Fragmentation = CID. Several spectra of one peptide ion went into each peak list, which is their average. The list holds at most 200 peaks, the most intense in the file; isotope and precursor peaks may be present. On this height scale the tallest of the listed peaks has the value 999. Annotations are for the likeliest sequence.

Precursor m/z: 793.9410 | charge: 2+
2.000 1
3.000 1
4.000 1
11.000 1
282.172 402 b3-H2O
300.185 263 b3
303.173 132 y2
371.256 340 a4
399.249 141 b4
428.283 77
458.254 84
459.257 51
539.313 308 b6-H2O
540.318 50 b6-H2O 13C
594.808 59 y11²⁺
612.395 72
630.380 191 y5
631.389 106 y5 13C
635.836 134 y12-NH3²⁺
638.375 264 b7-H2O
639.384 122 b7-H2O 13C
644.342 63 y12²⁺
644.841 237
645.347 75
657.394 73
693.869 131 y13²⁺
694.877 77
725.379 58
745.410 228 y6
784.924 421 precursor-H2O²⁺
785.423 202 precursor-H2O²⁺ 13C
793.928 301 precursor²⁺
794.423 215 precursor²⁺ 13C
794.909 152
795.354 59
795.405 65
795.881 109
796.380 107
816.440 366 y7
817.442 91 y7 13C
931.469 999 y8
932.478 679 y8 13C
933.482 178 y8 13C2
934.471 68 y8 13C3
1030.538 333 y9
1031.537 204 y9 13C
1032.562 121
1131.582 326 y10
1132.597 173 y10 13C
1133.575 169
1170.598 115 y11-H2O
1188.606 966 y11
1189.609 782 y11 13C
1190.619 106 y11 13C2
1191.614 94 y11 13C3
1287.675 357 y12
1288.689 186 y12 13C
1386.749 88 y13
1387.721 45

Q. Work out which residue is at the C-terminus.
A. R, arginine.

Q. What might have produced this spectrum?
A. {"VTVVGTVDADTLIQR": "almost certain"}

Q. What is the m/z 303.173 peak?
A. The identity of the m/z 303.173 peak is y2: the last 2 residues (QR), charge 1+.

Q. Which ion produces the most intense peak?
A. m/z 931.469 is identified as y8, representing the last 8 residues (DADTLIQR), charge 1+.